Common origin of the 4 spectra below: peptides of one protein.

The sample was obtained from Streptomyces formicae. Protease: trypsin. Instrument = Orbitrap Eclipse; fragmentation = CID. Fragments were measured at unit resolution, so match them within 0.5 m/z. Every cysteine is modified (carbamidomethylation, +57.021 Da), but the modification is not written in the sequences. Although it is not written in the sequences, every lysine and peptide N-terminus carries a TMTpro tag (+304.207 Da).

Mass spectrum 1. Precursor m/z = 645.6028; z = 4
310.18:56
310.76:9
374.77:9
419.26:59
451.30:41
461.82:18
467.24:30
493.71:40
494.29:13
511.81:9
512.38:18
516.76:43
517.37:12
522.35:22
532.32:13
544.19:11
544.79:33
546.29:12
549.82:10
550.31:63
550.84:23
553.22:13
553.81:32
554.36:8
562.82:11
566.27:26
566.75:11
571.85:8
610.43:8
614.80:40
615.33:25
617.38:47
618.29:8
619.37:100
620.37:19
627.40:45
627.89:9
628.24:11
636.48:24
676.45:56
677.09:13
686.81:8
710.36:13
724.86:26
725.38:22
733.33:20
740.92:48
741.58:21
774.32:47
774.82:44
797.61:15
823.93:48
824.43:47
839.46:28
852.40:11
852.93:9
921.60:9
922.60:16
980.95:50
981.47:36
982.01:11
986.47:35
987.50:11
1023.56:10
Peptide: EIYEFLEGYVVGQEPAK (confidence 99%)
Fragment ions: 374.77 = y4 2+; 451.30 = y1; 522.35 = y2; 566.27 = y8 2+; 619.37 = y3; 620.37 = y3 M+1; 676.45 = y10 2+; 710.36 = b3; 724.86 = b9 2+; 740.92 = y11 2+; 774.32 = b10 2+; 797.61 = y12 2+; 823.93 = b11 2+; 839.46 = b4; 852.40 = b12 2+; 980.95 = b14 2+; 986.47 = b5; 987.50 = b5 M+1

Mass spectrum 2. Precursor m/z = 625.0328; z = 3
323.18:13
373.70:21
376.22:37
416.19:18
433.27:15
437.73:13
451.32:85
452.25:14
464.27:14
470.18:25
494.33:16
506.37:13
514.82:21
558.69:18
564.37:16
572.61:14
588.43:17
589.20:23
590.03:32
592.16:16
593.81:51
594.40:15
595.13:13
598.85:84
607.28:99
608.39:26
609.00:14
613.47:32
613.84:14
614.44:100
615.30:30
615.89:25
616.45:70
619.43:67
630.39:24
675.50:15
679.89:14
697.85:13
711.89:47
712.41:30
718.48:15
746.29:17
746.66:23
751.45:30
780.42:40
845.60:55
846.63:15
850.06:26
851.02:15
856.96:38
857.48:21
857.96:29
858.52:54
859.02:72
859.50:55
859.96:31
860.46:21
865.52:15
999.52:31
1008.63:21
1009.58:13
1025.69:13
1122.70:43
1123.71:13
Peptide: ALSVAVYNHYK (confidence 99%)
Fragment ions: 373.70 = b5 2+; 376.22 = b1 or y3 2+; 451.32 = y1; 452.25 = y1 M+1; 514.82 = y5 2+; 564.37 = y6 2+; 614.44 = y2; 615.30 = y2 M+1; 619.43 = precursor-H2O 3+; 630.39 = b9 2+; 675.50 = b4; 711.89 = b10 2+; 751.45 = y3; 845.60 = b6; 846.63 = b6 M+1; 865.52 = y4; 1008.63 = b7; 1009.58 = b7 M+1; 1122.70 = b8; 1123.71 = b8 M+1

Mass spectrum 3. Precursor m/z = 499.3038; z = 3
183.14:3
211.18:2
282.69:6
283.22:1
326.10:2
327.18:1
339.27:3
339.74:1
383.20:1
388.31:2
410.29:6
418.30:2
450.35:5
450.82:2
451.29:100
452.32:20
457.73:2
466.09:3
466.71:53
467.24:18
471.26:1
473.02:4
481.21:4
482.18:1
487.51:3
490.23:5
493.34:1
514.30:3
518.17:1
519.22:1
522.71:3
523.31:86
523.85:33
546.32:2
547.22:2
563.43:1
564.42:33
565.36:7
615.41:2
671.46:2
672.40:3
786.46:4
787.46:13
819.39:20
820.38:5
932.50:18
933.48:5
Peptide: IGDGGDLLK (confidence 99%)
Fragment ions: 282.69 = y2 2+; 339.27 = y3 2+; 410.29 = b6 2+; 451.29 = y1; 452.32 = y1 M+1; 466.71 = b7 2+; 514.30 = b8-H2O 2+; 523.31 = b8 2+; 564.42 = y2; 565.36 = y2 M+1; 819.39 = b6; 820.38 = b6 M+1; 932.50 = b7; 933.48 = b7 M+1

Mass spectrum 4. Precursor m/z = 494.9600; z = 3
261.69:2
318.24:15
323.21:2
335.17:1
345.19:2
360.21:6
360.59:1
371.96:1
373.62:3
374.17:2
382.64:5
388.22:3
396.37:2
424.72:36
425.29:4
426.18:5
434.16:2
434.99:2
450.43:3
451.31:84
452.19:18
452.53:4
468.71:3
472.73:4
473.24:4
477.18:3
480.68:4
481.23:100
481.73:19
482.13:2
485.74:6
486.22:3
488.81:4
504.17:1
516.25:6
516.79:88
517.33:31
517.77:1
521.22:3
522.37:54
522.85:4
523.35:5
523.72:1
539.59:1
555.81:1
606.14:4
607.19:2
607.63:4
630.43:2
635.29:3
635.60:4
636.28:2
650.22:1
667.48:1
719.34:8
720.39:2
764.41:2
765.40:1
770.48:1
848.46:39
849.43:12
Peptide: DDAIELAK (confidence 99%)
Fragment ions: 318.24 = y3 2+; 360.21 = b4 2+; 424.72 = b5 2+; 451.31 = y1; 452.19 = y1 M+1; 481.23 = b6 2+; 516.79 = b7 2+; 522.37 = y2; 635.60 = y3; 719.34 = b4; 720.39 = b4 M+1; 764.41 = y4; 765.40 = y4 M+1; 848.46 = b5; 849.43 = b5 M+1

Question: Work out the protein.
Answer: ATP-dependent Clp protease ATP-binding subunit ClpX (clpX, A0A291Q880).

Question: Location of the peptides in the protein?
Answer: IGDGGDLLK (4-12), EIYEFLEGYVVGQEPAK (66-82), ALSVAVYNHYK (84-94), DDAIELAK (108-115).

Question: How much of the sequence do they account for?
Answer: Covered residues: 45/428 (11%).